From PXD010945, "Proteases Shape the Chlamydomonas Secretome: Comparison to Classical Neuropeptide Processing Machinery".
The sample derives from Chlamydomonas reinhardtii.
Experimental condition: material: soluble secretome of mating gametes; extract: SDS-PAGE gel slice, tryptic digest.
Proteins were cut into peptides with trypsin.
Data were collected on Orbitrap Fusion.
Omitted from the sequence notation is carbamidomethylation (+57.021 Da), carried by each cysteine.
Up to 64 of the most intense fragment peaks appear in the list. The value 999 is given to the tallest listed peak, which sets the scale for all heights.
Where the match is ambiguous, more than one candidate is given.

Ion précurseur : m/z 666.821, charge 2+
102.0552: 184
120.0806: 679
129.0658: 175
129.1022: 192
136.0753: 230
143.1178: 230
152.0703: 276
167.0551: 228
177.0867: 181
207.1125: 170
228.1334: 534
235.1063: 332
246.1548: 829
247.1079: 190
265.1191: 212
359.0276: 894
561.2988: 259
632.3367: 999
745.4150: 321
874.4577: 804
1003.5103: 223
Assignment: GANSEEIASLDAR
Posterior probability: 0.99
Share of listed intensity explained: 47%
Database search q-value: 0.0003
Protein: Uncharacterized protein (CHLRE_03g161550v5, A8IFZ1)
Organism: Chlamydomonas reinhardtii
Measured neutral mass: 1331.627 Da
Fragment matches: [(246.1548, "y2"), (561.2988, "y5"), (632.3367, "y6"), (745.4150, "y7"), (874.4577, "y8"), (1003.5103, "y9"), (129.0658, "b2"), (102.0552, "imm E")]